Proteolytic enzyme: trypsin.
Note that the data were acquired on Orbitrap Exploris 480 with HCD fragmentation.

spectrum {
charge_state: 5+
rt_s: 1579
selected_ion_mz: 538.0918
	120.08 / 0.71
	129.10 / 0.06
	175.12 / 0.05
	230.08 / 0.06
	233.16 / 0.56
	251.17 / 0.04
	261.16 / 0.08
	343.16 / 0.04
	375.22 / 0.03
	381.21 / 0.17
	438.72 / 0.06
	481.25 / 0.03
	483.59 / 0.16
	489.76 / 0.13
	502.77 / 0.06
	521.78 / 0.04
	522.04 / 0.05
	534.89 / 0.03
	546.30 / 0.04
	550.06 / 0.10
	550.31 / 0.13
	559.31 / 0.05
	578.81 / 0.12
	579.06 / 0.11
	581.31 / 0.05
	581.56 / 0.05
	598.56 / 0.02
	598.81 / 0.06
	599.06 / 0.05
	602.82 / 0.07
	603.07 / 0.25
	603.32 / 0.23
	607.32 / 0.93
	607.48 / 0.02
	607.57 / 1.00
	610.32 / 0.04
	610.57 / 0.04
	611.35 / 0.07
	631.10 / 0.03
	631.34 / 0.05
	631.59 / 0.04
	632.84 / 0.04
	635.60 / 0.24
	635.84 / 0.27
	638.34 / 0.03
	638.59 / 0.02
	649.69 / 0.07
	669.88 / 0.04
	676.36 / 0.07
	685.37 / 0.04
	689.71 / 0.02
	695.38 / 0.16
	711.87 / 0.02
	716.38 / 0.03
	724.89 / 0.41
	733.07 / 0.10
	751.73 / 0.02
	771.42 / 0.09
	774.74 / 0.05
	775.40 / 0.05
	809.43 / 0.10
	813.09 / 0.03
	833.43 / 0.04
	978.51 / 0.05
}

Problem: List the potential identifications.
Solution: FINDLHDRVKPSFLKDMEAVRR
Confidence: 99%

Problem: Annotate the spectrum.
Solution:
m/z 175.12: y1
m/z 251.17: y4++
m/z 381.21: y6++
m/z 438.72: y7++
m/z 502.77: y8++
m/z 559.31: y9++
m/z 632.84: y10++
m/z 676.36: y11++
m/z 724.89: y12++
m/z 483.59: y12+++
m/z 611.35: y15+++
m/z 649.69: y16+++
m/z 695.38: y17+++
m/z 733.07: y18+++
m/z 771.42: y19+++
m/z 809.43: y20+++
m/z 261.16: b2
m/z 603.32: b5
m/z 711.87: b12++
m/z 550.31: y9-H2O++
m/z 716.38: y12-NH3++
m/z 233.16: a2
m/z 230.08: int(ND)
m/z 343.16: int(IND)
m/z 120.08: imm(F)

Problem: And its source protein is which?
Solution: oligopeptidase A (Amuc_2167, B2UPU6), residues 298 to 319.

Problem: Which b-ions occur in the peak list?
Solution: b2, b5 and b12.

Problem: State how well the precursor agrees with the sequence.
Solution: Error in ppm: +2.0 (calculated m/z 538.0907).